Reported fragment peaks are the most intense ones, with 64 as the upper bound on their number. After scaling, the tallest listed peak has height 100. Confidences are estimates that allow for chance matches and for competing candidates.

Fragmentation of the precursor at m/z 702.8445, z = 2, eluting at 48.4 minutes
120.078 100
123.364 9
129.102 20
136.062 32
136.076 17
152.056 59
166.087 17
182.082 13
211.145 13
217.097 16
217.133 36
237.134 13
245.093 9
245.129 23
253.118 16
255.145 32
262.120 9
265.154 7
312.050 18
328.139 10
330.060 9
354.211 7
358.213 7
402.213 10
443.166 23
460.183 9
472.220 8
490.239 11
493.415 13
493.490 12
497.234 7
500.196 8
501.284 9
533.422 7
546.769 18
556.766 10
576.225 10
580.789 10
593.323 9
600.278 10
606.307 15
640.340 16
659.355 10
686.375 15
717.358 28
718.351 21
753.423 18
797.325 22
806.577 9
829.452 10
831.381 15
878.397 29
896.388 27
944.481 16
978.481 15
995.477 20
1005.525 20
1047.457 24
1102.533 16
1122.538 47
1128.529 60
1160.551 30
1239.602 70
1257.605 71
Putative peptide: FPSEDAVEKHVF - secure, 99%
Calculated mass: 1403.6721 Da
Intensity explained: 37%
Bonds covered: 8 of 11
Protein: E3 SUMO-protein ligase ZNF451 (ZNF451, Q9Y4E5)
Protein positions: 480-491
Protein's organism: Homo sapiens
Order not fixed by the main ion series: S3-E4, A6-V7, E8-K9
Fragment matches: y1+ 166.087; y2+ 265.154; y3+ 402.213; y5+ 659.355; y7+ 829.452; y8+ 944.481; y10+ 1160.551; y10++ 580.789; y11+ 1257.605; b2+ 245.129; b5+ 576.225; b11+ 1239.602; b10-H2O+ 1122.538; a2+ 217.133; int PSEDA 500.196; imm. F 120.078

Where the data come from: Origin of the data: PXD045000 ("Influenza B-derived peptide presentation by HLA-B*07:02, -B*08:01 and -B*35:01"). The sample originates from Homo sapiens. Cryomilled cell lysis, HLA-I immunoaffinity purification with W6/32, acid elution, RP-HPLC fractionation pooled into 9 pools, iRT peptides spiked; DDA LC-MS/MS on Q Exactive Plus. Conditions of this sample: strain: C1R.B*35:01; material: B-lymphoblastoid cells; genotype: transfected with HLA-B*35:01; treatment: uninfected; extract: HLA class I peptides immunopurified with W6/32 antibody; fraction: pool 1. These are peptides measured without any protease digest.